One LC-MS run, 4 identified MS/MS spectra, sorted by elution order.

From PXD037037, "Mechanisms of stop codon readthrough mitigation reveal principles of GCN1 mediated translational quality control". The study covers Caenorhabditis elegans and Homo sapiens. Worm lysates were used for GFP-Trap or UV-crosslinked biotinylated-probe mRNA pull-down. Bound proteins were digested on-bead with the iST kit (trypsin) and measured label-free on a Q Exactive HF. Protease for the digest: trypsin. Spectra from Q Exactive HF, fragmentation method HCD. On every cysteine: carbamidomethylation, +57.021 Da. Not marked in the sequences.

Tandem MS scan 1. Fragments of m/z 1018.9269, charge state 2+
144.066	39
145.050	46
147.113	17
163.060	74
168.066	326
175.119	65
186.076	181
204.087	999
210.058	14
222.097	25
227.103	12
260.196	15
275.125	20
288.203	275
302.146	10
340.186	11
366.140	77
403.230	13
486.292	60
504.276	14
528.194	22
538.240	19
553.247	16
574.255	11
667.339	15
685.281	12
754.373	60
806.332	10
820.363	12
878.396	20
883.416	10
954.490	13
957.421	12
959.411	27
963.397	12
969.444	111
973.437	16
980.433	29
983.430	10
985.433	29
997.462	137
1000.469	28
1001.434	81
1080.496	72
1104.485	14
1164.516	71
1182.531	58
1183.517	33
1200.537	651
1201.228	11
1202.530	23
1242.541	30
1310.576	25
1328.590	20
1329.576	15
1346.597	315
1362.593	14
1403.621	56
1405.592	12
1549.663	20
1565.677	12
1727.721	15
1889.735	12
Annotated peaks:
- HexNAc oxonium, 204.09
- Y1, 1200.54
- HexNAc-2H2O oxonium, 168.07
- Y1+Fuc, 1346.60
- y2, 288.20
- HexNAc-H2O oxonium, 186.08
- Y0, 997.46
- HexHexNAc oxonium, 366.14
- y1, 175.12
- y6, 754.37
- Y2, 1403.62
- HexNAc fragment oxonium, 144.07
- Hex2HexNAc oxonium, 528.19
- Y2+Fuc, 1549.66
- Y4, 1727.72
- y5, 667.34
- y4, 504.28
- y3, 403.23
- Y3, 1565.68
- y7, 883.42
Assignment: N(HexNAc2Hex3Fuc1)ESYTDIR at M+1 [90%]
Modifications: an N-glycan of composition HexNAc2Hex3Fuc1 on N1; Share of listed intensity explained: 74%; Source protein: Prolyl carboxy peptidase like protein 5 (pcp-5, P34676); Order taken from the database: none

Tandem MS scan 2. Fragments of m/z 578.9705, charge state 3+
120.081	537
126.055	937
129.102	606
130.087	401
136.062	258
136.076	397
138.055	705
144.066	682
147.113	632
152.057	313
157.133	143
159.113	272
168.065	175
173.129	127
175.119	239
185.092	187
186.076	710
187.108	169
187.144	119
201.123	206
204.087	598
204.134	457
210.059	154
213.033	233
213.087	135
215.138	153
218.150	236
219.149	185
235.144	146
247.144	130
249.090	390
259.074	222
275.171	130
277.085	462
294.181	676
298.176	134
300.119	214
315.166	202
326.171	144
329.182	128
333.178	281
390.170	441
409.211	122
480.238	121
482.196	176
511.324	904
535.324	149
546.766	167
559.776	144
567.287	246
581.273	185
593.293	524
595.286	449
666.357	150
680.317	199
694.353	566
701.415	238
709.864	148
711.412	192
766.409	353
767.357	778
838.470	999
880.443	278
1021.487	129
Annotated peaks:
- y8, 838.47
- y5, 511.32
- HexNAc-H2O oxonium, 186.08
- HexNAc fragment oxonium, 138.06
- HexNAc fragment oxonium, 144.07
- int(PPV), 294.18
- y1, 147.11
- y1-H2O, 129.10
- HexNAc oxonium, 204.09
- b6, 694.35
- b5, 595.29
- y1-NH3, 130.09
- Y0²⁺, 766.41
- y3²⁺, 159.11
- a5, 567.29
- y2, 218.15
- y2-NH3, 201.12
- int(TNEH), 482.20
- HexNAc-2H2O oxonium, 168.07
- b2, 215.14
- a6, 666.36
- y13²⁺, 709.86
- b10²⁺, 559.78
- int(VPT), 298.18
- b9, 1021.49
- b3, 329.18
- a2, 187.14
Assignment: ITNEHVPTEPPVAK with O-linked sugar of composition HexNAc1 (+203.079 Da) (unlocalised) [90%]

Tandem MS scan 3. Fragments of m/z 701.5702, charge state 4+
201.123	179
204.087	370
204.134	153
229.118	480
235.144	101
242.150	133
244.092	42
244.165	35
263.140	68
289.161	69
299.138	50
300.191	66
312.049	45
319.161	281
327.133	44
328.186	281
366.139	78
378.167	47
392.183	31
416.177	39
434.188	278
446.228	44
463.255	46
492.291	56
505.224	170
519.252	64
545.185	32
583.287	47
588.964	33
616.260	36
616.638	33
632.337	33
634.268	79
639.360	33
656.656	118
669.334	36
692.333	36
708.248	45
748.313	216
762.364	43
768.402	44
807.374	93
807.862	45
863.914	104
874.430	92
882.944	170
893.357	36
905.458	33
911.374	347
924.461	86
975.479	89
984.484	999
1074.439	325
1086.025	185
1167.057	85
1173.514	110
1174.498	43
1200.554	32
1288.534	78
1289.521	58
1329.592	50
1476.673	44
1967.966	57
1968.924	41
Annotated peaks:
- Y1²⁺, 984.48
- HexNAc oxonium, 204.09
- Y2²⁺, 1086.03
- Y0²⁺, 882.94
- b2, 242.15
- Y1³⁺, 656.66
- Y3²⁺, 1167.06
- HexHexNAc oxonium, 366.14
- y2, 289.16
- y4, 519.25
- Y1, 1967.97
- b4, 492.29
- b6, 768.40
- y12²⁺, 762.36
- y5, 632.34
- b5, 639.36
- Y0³⁺, 588.96
- b7, 905.46
Assignment: IQIHFEHNNLTENR, glycosylated (about 1038 Da of glycan, composition uncertain) [90%]

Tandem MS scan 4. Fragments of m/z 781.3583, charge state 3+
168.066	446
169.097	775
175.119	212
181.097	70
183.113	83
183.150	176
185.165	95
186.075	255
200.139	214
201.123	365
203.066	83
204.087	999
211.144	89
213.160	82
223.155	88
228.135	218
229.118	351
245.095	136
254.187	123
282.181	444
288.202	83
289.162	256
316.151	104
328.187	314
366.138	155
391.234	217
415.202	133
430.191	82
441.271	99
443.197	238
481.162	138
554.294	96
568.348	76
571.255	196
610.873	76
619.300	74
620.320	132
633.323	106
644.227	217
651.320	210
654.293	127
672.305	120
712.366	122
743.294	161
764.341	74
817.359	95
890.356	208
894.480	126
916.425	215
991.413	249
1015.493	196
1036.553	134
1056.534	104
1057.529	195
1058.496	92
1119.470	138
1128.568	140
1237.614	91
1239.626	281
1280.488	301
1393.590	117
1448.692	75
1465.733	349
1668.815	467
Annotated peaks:
- HexNAc oxonium, 204.09
- Y1, 1668.82
- HexNAc-2H2O oxonium, 168.07
- Y0, 1465.73
- HexNAc-H2O oxonium, 186.08
- y3, 391.23
- HexHexNAc oxonium, 366.14
- y9, 1036.55
- y6, 712.37
- b3, 316.15
- y4, 554.29
- b10-NH3, 1058.50
- b2, 203.07
- b4, 430.19
Assignment: SDLNPLNGTYPFK with an N-glycan of about 876 Da, composition not settled [90%]